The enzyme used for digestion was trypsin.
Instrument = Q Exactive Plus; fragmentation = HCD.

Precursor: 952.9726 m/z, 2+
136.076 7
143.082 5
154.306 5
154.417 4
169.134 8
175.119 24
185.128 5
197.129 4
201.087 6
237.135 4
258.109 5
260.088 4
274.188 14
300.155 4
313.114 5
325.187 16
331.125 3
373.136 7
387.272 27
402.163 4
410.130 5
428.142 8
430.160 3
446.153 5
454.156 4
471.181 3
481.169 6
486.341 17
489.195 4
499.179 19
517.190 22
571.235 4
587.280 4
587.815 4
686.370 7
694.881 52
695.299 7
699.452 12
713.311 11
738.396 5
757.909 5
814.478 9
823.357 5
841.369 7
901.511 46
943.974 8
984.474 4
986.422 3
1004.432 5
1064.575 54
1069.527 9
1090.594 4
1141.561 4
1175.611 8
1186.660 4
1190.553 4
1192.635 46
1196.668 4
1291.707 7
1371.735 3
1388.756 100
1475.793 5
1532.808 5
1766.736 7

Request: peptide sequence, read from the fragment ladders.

The precursor sits at m/z 952.9726 with charge 2+, so the neutral mass is 1903.931 Da.

Reading the y ions from the C-terminus, with water plus a proton (19.018) as the start:
y1 175.119: +156.101 = R
y2 274.188: +99.069 = V
y3 387.272: +113.084 = L/I
y4 486.341: +99.069 = V
y6 699.452: +213.111 = possibly G + R, or N + V (order not shown)
y7 814.478: +115.026 = D
y8 901.511: +87.033 = S
y9 1064.575: +163.064 = Y
y10 1192.635: +128.060 = Q
y11 1291.707: +99.072 = V
y12 1388.756: +97.049 = P
y13 1475.793: +87.037 = S
y14 1532.808: +57.015 = G
Intact peptide (MH+) less the final y ion: 372.13 = an unassigned stretch

b ladder, starting at 1.007 for a proton, read from the N-terminus:
b2 143.082: +142.075 = a gap consistent with A + A
b3 258.109: +115.027 = D
b4 373.136: +115.027 = D
b5 430.160: +57.024 = G
b6 517.190: +87.030 = S
b8 713.311: +196.121 = possibly P + V (order not shown)
b9 841.369: +128.058 = Q
b10 1004.432: +163.063 = Y

From these steps alone: [142.075 Da]DDGSPVQYSD[213.111 Da]VLVR. Read L as L or I.

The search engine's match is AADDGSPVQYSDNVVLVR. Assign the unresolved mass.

142.075 Da is AA, whose residues add up to 142.074.
213.111 Da is NV, whose residues add up to 213.111.
Calculated mass 1903.928 Da; observed 1903.931 Da.

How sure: very high
Ions assigned: 175.119 (y1) | 274.188 (y2) | 387.272 (y3) | 486.341 (y4) | 699.452 (y6) | 814.478 (y7) | 901.511 (y8) | 1064.575 (y9) | 1192.635 (y10) | 1291.707 (y11) | 1388.756 (y12) | 694.881 (y12^2) | 1475.793 (y13) | 738.396 (y13^2) | 1532.808 (y14) | 143.082 (b2) | 258.109 (b3) | 373.136 (b4) | 430.160 (b5) | 517.190 (b6) | 713.311 (b8) | 841.369 (b9) | 1004.432 (b10) | 1175.611 (y10-NH3) | 587.815 (y10-H2O^2) | 1371.735 (y12-NH3) | 686.370 (y12-NH3^2) | 757.909 (y14-H2O^2) | 499.179 (b6-H2O) | 695.299 (b8-H2O) | 823.357 (b9-H2O) | 986.422 (b10-H2O) | 402.163 (a5) | 489.195 (a6) | 943.974 (precursor-H2O^2) | 169.134 (internal PV-CO) | 197.129 (internal PV) | 260.088 (internal DGS) | 325.187 (internal PVQ) | 136.076 (immonium Y)